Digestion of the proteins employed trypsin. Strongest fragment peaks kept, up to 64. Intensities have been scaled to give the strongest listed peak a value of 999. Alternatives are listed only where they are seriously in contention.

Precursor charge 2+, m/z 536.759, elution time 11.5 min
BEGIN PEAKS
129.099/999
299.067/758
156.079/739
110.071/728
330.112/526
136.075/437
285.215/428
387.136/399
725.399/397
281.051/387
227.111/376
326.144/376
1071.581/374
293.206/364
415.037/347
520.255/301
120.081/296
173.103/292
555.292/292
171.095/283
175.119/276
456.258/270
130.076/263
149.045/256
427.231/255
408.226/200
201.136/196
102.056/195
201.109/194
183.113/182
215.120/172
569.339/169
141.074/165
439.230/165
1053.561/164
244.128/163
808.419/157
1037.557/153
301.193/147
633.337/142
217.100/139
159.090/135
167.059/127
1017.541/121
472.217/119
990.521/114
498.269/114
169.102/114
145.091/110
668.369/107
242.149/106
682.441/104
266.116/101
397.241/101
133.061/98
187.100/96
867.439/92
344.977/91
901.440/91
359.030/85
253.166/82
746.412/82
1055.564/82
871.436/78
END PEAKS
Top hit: EAM(+15.99)GIQSLAH - 99%
Modified residues: oxidation on M3
Formula: C44H73N13O16S
Calculated mass: 1071.5019 Da
Matched intensity: 26%
Cleavages seen: 6 of 9
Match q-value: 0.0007
Precursor neutral mass: 1071.503 Da
Termini: one end was not made by the enzyme
Marked peaks: {"y1": 156.079, "y2": 227.111, "y4": 427.231, "y5": 555.292, "y6": 668.369, "y7": 725.399, "b3-H2O": 330.112, "b4-H2O": 387.136, "a1": 102.056, "imm(H)": 110.071}